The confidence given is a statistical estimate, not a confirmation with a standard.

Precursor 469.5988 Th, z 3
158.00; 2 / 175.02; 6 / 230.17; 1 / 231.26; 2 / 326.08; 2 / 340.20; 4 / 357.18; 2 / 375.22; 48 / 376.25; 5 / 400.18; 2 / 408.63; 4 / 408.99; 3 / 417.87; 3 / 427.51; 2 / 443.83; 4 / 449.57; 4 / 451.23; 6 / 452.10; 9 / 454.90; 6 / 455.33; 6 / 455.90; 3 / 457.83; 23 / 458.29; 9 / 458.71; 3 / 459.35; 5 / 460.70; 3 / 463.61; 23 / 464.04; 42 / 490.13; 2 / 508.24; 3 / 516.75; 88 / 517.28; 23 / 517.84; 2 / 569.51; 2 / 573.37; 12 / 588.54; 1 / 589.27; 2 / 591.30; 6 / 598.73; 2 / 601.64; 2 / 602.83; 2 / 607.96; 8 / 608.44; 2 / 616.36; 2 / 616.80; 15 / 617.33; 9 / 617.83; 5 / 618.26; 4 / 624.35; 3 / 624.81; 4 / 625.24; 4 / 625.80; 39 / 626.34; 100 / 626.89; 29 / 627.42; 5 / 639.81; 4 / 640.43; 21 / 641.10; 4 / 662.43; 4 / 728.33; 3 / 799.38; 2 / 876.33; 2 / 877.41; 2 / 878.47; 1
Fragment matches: 175.02 = y1; 375.22 = y3; 490.13 = y4; 728.33 = y6; 516.75 = b6(2+); 573.37 = b7(2+); 616.80 = b8(2+); 662.43 = b3-NH3; 463.61 = prec-H2O(3+); 376.25 = y3+i
Top candidate: (+304.21)-RFAHTDLSR (0.99)
PTMs: a TMTpro tag on the N-terminus
Elemental formula: C55[13C]7H100N18[15N]2O17
Monoisotopic mass: 1405.7751 Da
Precursor error: -0.4 ppm
Explained intensity: 32%
Bond coverage: 5 of 8
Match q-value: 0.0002
Species: Streptomyces formicae
Order not fixed by the main ion series: R1-A3, H4-T5

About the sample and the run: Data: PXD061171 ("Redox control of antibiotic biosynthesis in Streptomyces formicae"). The sample comes from Streptomyces formicae. Sample conditions: material: whole-cell biomass; medium: SFM agar; time: 5 days growth. Proteolysis was carried out with trypsin. Spectra were recorded on Orbitrap Eclipse using CID fragmentation. Low-resolution MS/MS; allow 0.5 m/z on fragment masses.